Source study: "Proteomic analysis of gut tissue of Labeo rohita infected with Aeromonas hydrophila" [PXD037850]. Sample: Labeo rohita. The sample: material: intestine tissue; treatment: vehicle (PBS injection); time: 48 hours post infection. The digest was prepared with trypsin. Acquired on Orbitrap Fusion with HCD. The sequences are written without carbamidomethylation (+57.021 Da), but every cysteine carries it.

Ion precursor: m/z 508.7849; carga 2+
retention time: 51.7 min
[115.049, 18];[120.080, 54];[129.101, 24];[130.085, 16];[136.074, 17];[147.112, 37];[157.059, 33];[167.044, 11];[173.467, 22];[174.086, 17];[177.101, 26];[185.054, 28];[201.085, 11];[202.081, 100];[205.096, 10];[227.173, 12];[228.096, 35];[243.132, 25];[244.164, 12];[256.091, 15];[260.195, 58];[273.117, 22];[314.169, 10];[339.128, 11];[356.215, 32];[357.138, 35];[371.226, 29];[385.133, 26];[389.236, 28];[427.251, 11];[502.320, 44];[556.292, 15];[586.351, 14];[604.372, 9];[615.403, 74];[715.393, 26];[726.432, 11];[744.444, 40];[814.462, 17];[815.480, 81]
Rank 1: SNAELLEIK (confidence 0.99)
Modifications: none | Calculated mass: 1015.5550 Da | Intensity explained: 67% | Bond coverage: 7 of 8 | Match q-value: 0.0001 | Precursor neutral mass: 1015.555 Da | Residues whose order the peaks leave open: S1-N2
Labelled peaks:
m/z 147.112: y1
m/z 260.195: y2
m/z 389.236: y3
m/z 502.320: y4
m/z 615.403: y5
m/z 744.444: y6
m/z 815.480: y7
m/z 202.081: b2
m/z 273.117: b3
m/z 129.101: y1-H2O
m/z 130.085: y1-NH3
m/z 371.226: y3-H2O
m/z 726.432: y6-H2O
m/z 185.054: b2-NH3
m/z 256.091: b3-NH3
m/z 385.133: b4-NH3
m/z 174.086: a2
m/z 201.085: internal AE
m/z 227.173: internal LL
m/z 243.132: internal EL
m/z 314.169: internal AEL
m/z 356.215: internal ELL
m/z 427.251: internal AELL